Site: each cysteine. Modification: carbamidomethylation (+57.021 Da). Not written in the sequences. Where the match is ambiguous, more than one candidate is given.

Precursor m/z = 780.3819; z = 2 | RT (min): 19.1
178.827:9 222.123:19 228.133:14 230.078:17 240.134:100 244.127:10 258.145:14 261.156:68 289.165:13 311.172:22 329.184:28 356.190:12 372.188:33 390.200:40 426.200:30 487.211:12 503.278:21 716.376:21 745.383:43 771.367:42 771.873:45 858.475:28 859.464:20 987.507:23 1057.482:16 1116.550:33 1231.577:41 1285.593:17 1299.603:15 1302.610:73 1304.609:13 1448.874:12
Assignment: EKADEELNQIENK
How sure: almost certain, 99%
Modifications: none
Formula: C64H106N18O27
Error: +1.1 ppm
Cleavages seen: 9 of 12
Precursor neutral mass: 1558.749 Da
Order not shown by the fragments: E1-K2, N8-Q9, N12-K13
Fragment annotation:
228.133	internal LN
240.134	b2-H2O
244.127	y2-NH3
258.145	b2
261.156	y2
311.172	b3-H2O
329.184	b3
356.190	internal LNQ
372.188	y3-H2O
390.200	y3
426.200	b4-H2O
503.278	y4
745.383	y6
771.367	prec-H2O 2+
771.873	prec-NH3 2+
858.475	y7
987.507	y8
1057.482	b9
1116.550	y9
1231.577	y10
1285.593	y11-NH3
1299.603	b11
1302.610	y11

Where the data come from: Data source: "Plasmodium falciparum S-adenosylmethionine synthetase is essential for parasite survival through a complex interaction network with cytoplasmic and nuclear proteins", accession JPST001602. Recorded for this sample: organism: Plasmodium falciparum; strain: NF54; extract: streptavidin pull-down of biotinylated proteins; method: nanoLC-MS/MS Orbitrap Exploris 480 DDA positive mode. Proteins were digested with trypsin. Tandem mass spectra were obtained by HCD.